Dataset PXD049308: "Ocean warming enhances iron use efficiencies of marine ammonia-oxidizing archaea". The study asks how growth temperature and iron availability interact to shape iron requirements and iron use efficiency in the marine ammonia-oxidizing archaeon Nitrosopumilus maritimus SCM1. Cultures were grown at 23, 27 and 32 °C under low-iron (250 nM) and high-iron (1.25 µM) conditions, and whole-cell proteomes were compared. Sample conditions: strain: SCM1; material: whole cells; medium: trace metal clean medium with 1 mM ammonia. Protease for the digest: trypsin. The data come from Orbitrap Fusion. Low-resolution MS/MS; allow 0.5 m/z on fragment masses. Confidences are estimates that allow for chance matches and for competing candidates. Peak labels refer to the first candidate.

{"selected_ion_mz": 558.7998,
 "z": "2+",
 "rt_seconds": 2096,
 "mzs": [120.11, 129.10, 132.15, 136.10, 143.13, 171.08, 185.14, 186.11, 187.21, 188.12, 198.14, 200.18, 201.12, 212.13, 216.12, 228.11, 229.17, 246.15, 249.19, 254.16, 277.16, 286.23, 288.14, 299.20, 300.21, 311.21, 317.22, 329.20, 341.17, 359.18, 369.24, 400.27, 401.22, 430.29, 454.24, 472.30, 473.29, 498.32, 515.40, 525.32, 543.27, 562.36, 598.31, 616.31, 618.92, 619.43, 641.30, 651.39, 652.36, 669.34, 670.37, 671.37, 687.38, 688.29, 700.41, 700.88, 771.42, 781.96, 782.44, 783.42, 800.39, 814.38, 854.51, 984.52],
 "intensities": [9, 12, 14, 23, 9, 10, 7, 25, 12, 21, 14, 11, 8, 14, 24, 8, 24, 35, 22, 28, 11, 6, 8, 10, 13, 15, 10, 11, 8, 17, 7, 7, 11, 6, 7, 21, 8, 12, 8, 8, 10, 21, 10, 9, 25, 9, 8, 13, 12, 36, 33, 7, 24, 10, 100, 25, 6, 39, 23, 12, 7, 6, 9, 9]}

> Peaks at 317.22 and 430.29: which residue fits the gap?
The step is 113.07; leucine or isoleucine (L/I) has residue mass 113.08 and matches it.

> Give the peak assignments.
132.15 y1, 246.15 y2, 317.22 y3, 430.29 y4, 216.12 b2, 329.20 b3, 400.27 b4, 515.40 b5, 616.31 b6, 687.38 b7, 800.39 b8, 228.11 y2-18, 229.17 y2-17, 299.20 y3-18, 300.21 y3-17, 700.41 y7-17, 771.42 y8-17, 984.52 y10-18, 198.14 b2-18, 311.21 b3-18, 498.32 b5-17, 598.31 b6-18, 669.34 b7-18, 782.44 b8-18, 854.51 b9-17, 188.12 a2, 688.29 b7 iso1

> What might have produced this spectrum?
NTIADTAIANL (99%)

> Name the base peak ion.
The peak at m/z 700.41 belongs to y7-17, i.e. the last 7 residues (DTAIANL), charge 1+ after loss of ammonia.

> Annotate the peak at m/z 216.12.
The peak at m/z 216.12 is the ion b2, which here means the first 2 residues (NT), charge 1+.

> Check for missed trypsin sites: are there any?
Zero missed sites.